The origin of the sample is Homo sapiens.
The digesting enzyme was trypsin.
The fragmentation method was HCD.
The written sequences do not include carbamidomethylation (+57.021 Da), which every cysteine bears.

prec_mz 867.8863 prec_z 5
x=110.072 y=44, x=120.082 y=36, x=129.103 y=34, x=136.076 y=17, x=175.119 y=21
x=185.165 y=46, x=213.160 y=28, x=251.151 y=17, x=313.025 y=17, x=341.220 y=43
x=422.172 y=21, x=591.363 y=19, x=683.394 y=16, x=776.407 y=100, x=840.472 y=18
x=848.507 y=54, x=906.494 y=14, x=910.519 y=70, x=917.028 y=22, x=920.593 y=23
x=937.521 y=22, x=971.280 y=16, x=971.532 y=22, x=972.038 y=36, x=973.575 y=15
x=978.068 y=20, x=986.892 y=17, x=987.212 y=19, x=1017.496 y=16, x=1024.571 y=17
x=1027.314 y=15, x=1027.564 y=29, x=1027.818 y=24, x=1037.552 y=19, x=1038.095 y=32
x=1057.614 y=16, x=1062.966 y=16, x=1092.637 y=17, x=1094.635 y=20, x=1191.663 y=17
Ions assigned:
mz,ion
175.119,y1 +R
776.407,y6
848.507,y14++
917.028,y15++ +H
973.575,y16++ +L
1038.095,y17++ +E
1094.635,y18++ +I
840.472,y21+++ +HGH
910.519,y23+++ +PI
1024.571,y26+++ +IND
213.160,b2 +LV
341.220,b3 +Q
591.363,b5 +IH
1037.552,b9
185.165,a2
251.151,int. IH
110.072,imm H
120.082,imm F
Suggested sequence: LVQIHVDTMKVINDPIHGHIELHPLLVRIIDTPQFQR
How sure: very likely
Could also be: none
Calculated mass: 4334.3838 Da
Bond coverage: 14 of 36
Stretches of unproven order: L1-V2, I4-H5, V6-M9, K10-V11, I12-D14, P15-I16, H17-H19, P24-D31, T32-Q36